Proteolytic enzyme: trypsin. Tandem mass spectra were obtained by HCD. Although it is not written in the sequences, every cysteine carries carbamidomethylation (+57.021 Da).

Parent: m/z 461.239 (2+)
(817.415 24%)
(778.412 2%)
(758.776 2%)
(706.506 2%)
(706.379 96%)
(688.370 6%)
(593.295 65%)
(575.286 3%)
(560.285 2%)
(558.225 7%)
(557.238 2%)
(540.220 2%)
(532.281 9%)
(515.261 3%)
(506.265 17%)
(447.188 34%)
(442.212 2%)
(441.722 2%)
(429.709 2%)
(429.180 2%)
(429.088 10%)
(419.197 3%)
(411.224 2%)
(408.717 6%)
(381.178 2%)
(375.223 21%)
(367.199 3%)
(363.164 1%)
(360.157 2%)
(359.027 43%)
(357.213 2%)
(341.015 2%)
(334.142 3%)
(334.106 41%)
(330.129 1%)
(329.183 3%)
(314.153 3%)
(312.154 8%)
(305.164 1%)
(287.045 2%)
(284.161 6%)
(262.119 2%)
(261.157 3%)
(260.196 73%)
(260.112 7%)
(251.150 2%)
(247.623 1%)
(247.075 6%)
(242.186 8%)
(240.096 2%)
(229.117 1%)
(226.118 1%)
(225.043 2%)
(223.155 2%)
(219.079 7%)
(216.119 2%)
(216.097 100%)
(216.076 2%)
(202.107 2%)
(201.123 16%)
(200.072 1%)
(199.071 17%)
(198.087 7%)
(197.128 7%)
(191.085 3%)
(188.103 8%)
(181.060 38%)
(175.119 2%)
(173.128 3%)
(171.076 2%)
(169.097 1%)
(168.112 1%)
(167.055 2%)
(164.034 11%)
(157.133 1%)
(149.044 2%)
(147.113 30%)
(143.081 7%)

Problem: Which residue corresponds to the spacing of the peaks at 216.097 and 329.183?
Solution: Observed 113.086, residue mass 113.084, matched to leucine or isoleucine (L/I).

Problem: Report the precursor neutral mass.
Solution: Computed: 920.463 Da. Method: (m/z − 1.00728) × 2.

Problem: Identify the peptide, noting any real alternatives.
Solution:
* SQLSMDLK | confident, 99%

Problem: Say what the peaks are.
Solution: 147.113 (y1), 173.128 (internal LS-CO), 188.103 (a2), 191.085 (internal SM-CO), 198.087 (b2-H2O), 199.071 (b2-NH3), 201.123 (internal LS), 216.097 (b2), 219.079 (internal SM), 229.117 (internal DL), 242.186 (y2-H2O), 247.075 (internal MD), 260.196 (y2), 312.154 (b3-NH3), 329.183 (b3), 334.106 (internal SMD), 357.213 (y3-H2O), 360.157 (internal MDL), 375.223 (y3), 408.717 (y7-H2O++), 447.188 (internal LSMD), 506.265 (y4), 575.286 (y5-H2O), 593.295 (y5), 688.370 (y6-H2O), 706.379 (y6), 817.415 (y7-NH3)

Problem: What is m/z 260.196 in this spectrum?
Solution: The ion y2 accounts for m/z 260.196: the last 2 residues (LK), charge 1+.

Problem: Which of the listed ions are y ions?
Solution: y1, y2, y3, y4, y5 and y6.

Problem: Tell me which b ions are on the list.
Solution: b2 and b3.